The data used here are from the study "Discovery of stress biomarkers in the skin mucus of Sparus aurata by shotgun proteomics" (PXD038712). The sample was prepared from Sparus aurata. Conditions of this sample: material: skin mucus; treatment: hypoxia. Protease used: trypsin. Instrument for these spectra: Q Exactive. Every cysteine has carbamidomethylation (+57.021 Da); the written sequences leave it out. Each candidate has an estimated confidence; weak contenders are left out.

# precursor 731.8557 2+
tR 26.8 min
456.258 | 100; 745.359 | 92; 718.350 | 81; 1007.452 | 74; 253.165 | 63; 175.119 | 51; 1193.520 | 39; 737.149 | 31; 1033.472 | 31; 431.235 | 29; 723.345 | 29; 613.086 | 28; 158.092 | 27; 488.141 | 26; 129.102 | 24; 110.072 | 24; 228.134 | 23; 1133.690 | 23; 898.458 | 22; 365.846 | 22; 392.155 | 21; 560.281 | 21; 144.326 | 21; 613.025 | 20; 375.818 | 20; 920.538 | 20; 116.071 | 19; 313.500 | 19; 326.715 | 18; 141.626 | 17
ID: LRADFDNAEQQR
Assignment confidence: confident
Mods: none | Precursor error: +0.5 ppm | Cleavages seen: 6 of 11 | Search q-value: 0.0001 | Order not fixed by the main ion series: L1-R2, A3-D4, F5-D6, N7-A8
Assigned peaks:
m/z 175.119: y1
m/z 431.235: y3
m/z 560.281: y4
m/z 745.359: y6
m/z 1007.452: y8
m/z 1193.520: y10
m/z 456.258: b4
m/z 718.350: b6
m/z 158.092: y1-NH3
m/z 253.165: b2-NH3
m/z 723.345: precursor-NH3(2+)